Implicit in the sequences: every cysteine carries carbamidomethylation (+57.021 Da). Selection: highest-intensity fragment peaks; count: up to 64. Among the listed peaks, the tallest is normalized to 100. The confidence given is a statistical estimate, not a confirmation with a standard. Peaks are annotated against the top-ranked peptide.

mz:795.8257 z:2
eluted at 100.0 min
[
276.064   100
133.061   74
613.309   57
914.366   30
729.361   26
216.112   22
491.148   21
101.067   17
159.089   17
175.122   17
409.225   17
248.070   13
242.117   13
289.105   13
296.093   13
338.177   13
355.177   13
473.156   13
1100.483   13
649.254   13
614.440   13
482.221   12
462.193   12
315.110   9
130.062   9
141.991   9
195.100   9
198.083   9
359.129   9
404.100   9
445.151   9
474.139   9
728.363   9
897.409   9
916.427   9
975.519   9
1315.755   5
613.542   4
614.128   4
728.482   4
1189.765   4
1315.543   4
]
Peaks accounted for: 159.089 (imm W) | 175.122 (y1) | 248.070 (a2) | 276.064 (b2) | 338.177 (y2) | 359.129 (internal-WDG) | 409.225 (y3) | 473.156 (b4-H2O) | 474.139 (b4-NH3) | 491.148 (b4) | 613.309 (y5) | 728.363 (y6) | 897.409 (y7-NH3) | 1100.483 (y8) | 1315.543 (y10)
Peptide matches:
1. DCQSWWDGFAYR (confident)
Modified residues: only the fixed ones | Molecular formula: C72H91N19O21S | Mass error: +0.7 ppm | Share of listed intensity explained: 46% | Source protein: Phospholipase A2 (M9W8K4) | Position in protein: 188-199 | Taxon: Ornithodoros moubata | Neutral mass: 1589.637 Da | Order not shown by the fragments: D1-C2, Q3-S4, G8-F9

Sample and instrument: The material is from Ornithodoros moubata. Conditions of this sample: material: saliva; time: adult, newly moulted, 4 months old; treatment: pilocarpine-stimulated salivation. Digested with trypsin. Data acquired on TripleTOF 6600.